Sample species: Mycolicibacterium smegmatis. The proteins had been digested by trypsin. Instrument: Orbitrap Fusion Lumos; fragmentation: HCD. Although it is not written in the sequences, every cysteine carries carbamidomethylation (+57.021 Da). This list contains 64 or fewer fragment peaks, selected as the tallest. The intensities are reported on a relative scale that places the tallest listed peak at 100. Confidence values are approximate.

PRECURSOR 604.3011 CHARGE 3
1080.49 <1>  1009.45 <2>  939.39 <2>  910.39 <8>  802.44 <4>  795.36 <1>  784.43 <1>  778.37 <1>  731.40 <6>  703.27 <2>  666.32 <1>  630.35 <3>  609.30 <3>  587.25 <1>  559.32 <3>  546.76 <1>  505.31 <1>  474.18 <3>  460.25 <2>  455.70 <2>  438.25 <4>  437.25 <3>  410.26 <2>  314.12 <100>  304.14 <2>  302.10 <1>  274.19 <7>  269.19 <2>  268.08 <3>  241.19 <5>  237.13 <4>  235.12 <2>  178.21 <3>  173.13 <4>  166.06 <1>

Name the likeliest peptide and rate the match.
AHADTLGEDVATAVADVR (99%)

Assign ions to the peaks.
mz,ion
274.19,y2
460.25,y4
559.32,y5
630.35,y6
731.40,y7
802.44,y8
609.30,b6
666.32,b7
795.36,b8
910.39,b9
455.70,b9++
1009.45,b10
1080.49,b11
784.43,y8-H2O
302.10,int. GED

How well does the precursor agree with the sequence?
m/z calculated: 604.3025. Resulting error: -2.3 ppm.